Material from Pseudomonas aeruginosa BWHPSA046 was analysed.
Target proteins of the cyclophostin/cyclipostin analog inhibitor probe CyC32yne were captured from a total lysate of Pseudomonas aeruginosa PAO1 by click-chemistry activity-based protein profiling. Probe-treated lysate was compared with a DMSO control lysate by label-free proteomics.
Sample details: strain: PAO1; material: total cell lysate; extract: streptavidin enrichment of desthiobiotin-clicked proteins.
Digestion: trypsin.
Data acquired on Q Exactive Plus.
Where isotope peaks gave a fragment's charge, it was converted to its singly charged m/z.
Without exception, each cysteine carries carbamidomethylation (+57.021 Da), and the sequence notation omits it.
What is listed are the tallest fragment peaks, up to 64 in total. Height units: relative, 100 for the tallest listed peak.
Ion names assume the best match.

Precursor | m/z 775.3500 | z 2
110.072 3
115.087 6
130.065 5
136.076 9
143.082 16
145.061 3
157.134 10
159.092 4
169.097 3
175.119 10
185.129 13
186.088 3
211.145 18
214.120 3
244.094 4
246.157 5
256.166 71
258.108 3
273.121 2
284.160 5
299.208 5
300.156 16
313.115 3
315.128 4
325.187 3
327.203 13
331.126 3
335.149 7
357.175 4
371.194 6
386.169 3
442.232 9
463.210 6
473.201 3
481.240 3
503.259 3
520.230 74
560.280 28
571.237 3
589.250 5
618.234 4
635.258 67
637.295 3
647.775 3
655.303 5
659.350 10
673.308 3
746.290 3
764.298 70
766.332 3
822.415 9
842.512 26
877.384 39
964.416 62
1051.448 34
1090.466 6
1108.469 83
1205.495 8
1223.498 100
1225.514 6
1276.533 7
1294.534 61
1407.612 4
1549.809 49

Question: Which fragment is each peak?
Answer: {"y1": 175.119, "y2": 335.149, "y3": 463.210, "y4": 520.230, "y5": 635.258, "y6": 764.298, "y7": 877.384, "y8": 964.416, "y9": 1051.448, "y10": 1108.469, "y11": 1223.498, "y12": 1294.534, "y12++": 647.775, "y13": 1407.612, "b2": 143.082, "b3": 256.166, "b4": 327.203, "b5": 442.232, "y5-NH3": 618.234, "y6-H2O": 746.290, "y10-H2O": 1090.466, "y11-H2O": 1205.495, "y12-H2O": 1276.533, "b6-H2O": 481.240, "b8-H2O": 655.303, "a2": 115.087, "a4": 299.208, "internal-GS": 145.061, "internal-AL-CO": 157.134, "internal-AL": 185.129, "internal-GQ": 186.088, "internal-ADG": 244.094, "internal-LAD": 300.156, "internal-ADGS": 331.126, "internal-LADG": 357.175, "internal-ALAD": 371.194}

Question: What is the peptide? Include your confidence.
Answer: AALADGSSLEN[+0.9840]GQCR (0.99)

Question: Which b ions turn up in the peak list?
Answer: b2, b3, b4 and b5.